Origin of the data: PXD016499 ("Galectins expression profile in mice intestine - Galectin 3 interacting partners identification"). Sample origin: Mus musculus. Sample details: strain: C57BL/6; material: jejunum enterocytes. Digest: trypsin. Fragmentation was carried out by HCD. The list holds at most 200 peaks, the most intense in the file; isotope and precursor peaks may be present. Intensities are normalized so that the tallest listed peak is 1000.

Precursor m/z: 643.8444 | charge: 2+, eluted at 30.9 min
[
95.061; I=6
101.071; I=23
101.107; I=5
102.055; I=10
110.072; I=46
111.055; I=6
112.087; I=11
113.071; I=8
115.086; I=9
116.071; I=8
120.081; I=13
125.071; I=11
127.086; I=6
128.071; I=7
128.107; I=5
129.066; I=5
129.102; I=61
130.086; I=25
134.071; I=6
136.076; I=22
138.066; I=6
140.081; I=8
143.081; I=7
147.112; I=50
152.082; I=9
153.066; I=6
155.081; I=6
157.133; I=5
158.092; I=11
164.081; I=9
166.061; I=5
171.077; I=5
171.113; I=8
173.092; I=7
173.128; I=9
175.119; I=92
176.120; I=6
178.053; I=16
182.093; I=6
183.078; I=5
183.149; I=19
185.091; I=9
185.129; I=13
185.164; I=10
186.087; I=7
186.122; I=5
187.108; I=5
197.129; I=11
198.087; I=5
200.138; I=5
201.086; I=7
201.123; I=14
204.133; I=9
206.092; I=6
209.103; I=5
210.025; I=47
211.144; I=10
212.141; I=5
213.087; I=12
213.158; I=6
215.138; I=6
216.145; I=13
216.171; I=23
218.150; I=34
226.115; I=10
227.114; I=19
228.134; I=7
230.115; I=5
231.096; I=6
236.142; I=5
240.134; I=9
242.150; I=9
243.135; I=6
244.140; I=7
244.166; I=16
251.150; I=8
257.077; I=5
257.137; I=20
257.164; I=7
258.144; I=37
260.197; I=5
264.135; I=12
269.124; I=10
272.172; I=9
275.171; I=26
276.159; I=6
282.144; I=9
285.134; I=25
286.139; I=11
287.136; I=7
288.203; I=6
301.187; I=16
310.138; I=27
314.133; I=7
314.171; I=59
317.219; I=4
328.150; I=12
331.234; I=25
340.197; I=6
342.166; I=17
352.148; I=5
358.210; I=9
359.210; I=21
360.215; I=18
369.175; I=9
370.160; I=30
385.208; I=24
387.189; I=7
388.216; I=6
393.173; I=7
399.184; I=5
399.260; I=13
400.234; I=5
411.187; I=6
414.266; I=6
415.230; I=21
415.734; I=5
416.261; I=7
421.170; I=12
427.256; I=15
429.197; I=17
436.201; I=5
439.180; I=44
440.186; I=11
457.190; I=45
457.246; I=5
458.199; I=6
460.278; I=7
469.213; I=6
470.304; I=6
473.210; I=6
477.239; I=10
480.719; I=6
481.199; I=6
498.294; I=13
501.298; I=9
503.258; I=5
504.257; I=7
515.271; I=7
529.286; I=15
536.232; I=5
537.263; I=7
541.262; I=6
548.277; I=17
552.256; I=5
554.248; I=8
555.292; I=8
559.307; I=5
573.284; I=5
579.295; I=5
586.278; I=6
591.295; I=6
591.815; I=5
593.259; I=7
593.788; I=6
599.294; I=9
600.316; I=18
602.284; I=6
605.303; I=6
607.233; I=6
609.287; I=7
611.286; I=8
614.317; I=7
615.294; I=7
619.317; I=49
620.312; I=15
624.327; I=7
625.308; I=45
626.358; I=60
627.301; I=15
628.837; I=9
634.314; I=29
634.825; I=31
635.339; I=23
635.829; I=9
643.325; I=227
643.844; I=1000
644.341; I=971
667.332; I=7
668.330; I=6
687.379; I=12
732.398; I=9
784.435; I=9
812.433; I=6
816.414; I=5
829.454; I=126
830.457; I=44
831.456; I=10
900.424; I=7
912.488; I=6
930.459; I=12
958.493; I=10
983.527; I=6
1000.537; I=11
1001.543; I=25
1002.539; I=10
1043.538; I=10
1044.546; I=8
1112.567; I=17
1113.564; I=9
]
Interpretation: SRLNEALQAER
Estimated confidence: 90%
Alternative assignments: none close
Modifications: none
Molecular formula: C52H91N19O19
Calculated mass: 1285.6739 Da
Precursor mass error: +0.3 ppm
Cleavages seen: 8 of 10
Source protein: Myomegalin (Pde4dip, Q80YT7)
Protein positions: 873-883
Organism: Mus musculus
Labelled peaks:
643.844  precursor++
644.341  precursor++ 13C
175.119  y1
101.071  immonium Q
635.339  precursor-NH3++
227.114  b2-NH3
600.316  b5
548.277  b10-NH3++
1112.567  b10
216.145  a2
930.459  y8
687.379  y6
158.092  y1-NH3
112.087  immonium R-NH3
1043.538  y9
102.055  immonium E
1113.564  b10 13C
784.435  b7
1044.546  y9 13C
244.140  b2
287.136  y2-NH3
176.120  y1 13C
983.527  b9
340.197  b3-NH3
912.488  b8
591.815  y10-NH3++
816.414  y7
503.258  y4